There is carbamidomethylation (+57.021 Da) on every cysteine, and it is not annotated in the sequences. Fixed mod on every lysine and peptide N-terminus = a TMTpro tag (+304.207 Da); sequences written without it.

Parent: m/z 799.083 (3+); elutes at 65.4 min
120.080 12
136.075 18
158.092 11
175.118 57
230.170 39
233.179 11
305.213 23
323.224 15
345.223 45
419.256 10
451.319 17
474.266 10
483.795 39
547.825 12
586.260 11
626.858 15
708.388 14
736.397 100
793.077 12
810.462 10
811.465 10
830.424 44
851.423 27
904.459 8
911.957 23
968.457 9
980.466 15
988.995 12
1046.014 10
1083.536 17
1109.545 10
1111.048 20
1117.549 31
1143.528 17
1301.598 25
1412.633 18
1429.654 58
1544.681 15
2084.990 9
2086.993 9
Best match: NKDQGTYEDYVEGLR - 0.99
Modified residues: only the fixed ones | Intensity explained: 73% | Source protein: Myosin light polypeptide 6 (MYL6, P60660) | Protein positions: 80-94 | Organism: Homo sapiens | Order not shown by the fragments: G5-T6, G13-L14
Ion assignments:
120.080 12 ?
136.075 18 Y immonium
158.092 11 y1-NH3+
175.118 57 y1+
230.170 39 ?
233.179 11 ?
305.213 23 cleaved tag
323.224 15 ?
345.223 45 y3+
419.256 10 b1+
451.319 17 ?
474.266 10 y4+
483.795 39 b3++
547.825 12 b4++
586.260 11 ?
626.858 15 b6++
708.388 14 b7++
736.397 100 y6+
793.077 12 prec-H2O+++
810.462 10 ?
811.465 10 ?
830.424 44 b9++
851.423 27 y7+
904.459 8 ?
911.957 23 b10++
968.457 9 ?
980.466 15 y8+
988.995 12 y14++
1046.014 10 b13-NH3++
1083.536 17 ?
1109.545 10 ?
1111.048 20 ?
1117.549 31 ?
1143.528 17 y9+
1301.598 25 y11+
1412.633 18 y12-NH3+
1429.654 58 y12+
1544.681 15 y13+
2084.990 9 ?
2086.993 9 ?

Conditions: The biological material was derived from Homo sapiens. For digestion, trypsin was used. Fragmentation: HCD; instrument: Orbitrap Exploris 480.